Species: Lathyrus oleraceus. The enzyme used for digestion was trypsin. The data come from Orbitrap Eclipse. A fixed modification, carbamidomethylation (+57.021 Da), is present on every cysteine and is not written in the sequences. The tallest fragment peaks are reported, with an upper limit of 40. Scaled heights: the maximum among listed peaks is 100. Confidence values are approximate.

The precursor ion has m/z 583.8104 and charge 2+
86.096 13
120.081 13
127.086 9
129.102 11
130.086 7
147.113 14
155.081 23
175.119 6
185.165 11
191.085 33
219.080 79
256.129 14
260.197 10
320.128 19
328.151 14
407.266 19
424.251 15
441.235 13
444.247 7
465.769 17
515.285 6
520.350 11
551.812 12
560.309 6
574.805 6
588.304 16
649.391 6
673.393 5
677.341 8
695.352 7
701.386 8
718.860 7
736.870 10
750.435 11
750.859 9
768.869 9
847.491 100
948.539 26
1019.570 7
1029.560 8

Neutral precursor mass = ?
Applying (m/z − 1.00728) × 2 yields 1165.606 Da.

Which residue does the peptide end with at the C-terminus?
Lysine (K).

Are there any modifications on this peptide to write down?
Yes. On the peptide: oxidation on M1.

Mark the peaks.
147.113,y1+
260.197,y2+
407.266,y3+
520.350,y4+
649.391,y5+
750.435,y6+
847.491,y7+
424.251,y7++
948.539,y8+
1019.570,y9+
219.080,b2+
320.128,b3+
129.102,y1-H2O+
130.086,y1-NH3+
465.769,y8-H2O++
155.081,b2-CH4SO+
256.129,b3-CH4SO+
191.085,a2+
551.812,prec-CH4SO++
574.805,prec-H2O++
328.151,internal-PTE
441.235,internal-PTEI
588.304,internal-PTEIF
701.386,internal-PTEIFL
86.096,imm. L/I
120.081,imm. F

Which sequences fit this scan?
1) M(+15.99)ATPTEIFLK 99%